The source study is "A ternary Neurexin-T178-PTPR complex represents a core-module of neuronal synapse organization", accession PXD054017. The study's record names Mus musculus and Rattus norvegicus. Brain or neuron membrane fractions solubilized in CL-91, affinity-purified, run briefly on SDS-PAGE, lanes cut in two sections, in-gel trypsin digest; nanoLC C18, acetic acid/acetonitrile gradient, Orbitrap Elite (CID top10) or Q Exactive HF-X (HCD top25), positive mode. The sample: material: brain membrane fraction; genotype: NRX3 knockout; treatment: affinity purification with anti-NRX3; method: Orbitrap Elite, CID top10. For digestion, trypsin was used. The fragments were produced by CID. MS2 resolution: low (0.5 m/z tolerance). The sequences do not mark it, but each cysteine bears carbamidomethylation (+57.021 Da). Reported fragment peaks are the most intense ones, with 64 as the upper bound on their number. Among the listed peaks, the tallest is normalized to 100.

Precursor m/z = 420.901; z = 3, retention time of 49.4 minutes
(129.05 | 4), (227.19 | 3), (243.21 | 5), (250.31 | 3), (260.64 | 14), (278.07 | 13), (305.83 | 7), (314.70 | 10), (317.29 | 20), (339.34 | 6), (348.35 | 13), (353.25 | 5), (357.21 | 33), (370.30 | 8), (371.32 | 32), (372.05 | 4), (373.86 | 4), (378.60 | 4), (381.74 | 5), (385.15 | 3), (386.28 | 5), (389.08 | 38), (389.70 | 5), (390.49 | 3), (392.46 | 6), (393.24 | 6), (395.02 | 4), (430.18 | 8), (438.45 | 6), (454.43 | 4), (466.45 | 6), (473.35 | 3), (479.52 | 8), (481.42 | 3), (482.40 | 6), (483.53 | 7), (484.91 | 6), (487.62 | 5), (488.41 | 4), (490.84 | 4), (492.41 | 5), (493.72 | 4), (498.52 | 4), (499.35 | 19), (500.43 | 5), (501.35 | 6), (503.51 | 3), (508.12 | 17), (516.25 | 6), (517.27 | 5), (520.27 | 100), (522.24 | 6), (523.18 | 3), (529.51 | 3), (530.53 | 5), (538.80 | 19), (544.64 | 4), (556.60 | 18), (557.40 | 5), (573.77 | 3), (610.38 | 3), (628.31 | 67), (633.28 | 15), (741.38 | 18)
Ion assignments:
  260.64 y4^2+
  278.07 y2
  314.70 b5^2+
  317.29 y5^2+
  370.30 b3
  371.32 b6^2+
  389.08 y3-18
  499.35 b4
  500.43 b4 isotope
  520.27 y4
  628.31 b5
  633.28 y5
  741.38 b6
Proposed peptides:
- KQLEEILEMK | 0.99
Formula: C55H97N13O18S
Calculated monoisotopic mass: 1259.6795 Da